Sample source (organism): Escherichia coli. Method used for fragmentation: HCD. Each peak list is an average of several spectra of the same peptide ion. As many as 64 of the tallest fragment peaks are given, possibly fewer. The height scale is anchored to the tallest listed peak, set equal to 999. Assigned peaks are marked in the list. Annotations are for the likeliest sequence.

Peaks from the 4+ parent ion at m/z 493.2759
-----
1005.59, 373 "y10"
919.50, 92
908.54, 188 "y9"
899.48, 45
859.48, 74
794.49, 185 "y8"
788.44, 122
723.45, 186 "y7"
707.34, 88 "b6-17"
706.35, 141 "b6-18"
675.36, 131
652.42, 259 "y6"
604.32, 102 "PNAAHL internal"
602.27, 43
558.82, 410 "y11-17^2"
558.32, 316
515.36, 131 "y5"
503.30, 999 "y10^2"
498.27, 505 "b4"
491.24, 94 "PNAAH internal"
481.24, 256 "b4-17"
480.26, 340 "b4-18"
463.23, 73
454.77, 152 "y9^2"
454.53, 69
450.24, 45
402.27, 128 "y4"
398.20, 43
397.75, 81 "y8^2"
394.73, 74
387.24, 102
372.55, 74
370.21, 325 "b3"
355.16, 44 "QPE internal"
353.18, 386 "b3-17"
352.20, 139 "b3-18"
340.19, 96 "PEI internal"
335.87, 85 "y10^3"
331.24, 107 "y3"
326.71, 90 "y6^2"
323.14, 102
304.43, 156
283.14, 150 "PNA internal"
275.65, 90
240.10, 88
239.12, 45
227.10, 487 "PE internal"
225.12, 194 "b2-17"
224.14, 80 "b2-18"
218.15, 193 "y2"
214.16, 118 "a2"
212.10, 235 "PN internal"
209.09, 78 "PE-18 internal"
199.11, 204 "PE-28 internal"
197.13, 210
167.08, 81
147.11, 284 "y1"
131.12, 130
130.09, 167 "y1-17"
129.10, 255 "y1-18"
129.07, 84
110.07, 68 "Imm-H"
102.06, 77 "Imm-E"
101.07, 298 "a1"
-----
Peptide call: QLQQPEIQPNAAHLALAK
ID confidence: confident
PTMs: none | Formula: C87H144N26O26 | Cleavages seen: 12 of 17